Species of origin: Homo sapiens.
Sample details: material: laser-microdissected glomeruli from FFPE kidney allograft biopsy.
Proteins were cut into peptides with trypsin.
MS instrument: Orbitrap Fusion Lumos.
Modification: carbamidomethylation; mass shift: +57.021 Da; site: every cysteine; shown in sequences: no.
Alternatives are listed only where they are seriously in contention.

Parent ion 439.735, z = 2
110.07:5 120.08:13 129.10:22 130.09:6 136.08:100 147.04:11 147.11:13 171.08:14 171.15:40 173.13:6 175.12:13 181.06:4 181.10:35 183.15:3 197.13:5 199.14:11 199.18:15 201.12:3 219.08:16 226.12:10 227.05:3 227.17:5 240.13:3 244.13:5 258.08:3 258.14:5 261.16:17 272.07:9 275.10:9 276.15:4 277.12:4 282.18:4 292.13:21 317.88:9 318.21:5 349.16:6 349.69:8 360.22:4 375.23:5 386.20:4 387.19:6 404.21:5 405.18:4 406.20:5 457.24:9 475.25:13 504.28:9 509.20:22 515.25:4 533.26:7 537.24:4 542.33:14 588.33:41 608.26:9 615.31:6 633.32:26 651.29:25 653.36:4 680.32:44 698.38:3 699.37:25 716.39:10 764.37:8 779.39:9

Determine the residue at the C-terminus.
Residue: lysine (K).

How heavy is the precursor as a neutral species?
Subtract 1.00728 from the m/z and multiply the result by 2: 877.455 Da.

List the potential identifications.
VVFEQT[+27.9949]K
Confidence in the match: 0.90

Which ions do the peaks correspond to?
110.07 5 ?
120.08 13 imm(F)
129.10 22 y1-H2O
130.09 6 y1-NH3
136.08 100 ?
147.04 11 ?
147.11 13 y1
171.08 14 ?
171.15 40 a2
173.13 6 ?
175.12 13 ?
181.06 4 ?
181.10 35 ?
183.15 3 ?
197.13 5 ?
199.14 11 b2
199.18 15 ?
201.12 3 ?
219.08 16 ?
226.12 10 ?
227.05 3 ?
227.17 5 ?
240.13 3 ?
244.13 5 ?
258.08 3 ?
258.14 5 y2-H2O
261.16 17 ?
272.07 9 ?
275.10 9 ?
276.15 4 y2
277.12 4 ?
282.18 4 ?
292.13 21 ?
317.88 9 ?
318.21 5 a3
349.16 6 ?
349.69 8 ?
360.22 4 ?
375.23 5 ?
386.20 4 y3-H2O
387.19 6 y3-NH3
404.21 5 y3
405.18 4 int. FEQ
406.20 5 ?
457.24 9 b4-H2O
475.25 13 b4
504.28 9 ?
509.20 22 ?
515.25 4 y4-H2O
533.26 7 y4
537.24 4 ?
542.33 14 ?
588.33 41 ?
608.26 9 ?
615.31 6 ?
633.32 26 ?
651.29 25 ?
653.36 4 ?
680.32 44 y5
698.38 3 ?
699.37 25 ?
716.39 10 ?
764.37 8 ?
779.39 9 y6

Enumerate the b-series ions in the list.
b2 and b4.

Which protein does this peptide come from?
Triosephosphate isomerase (TPI1, P60174), residues 143 to 149.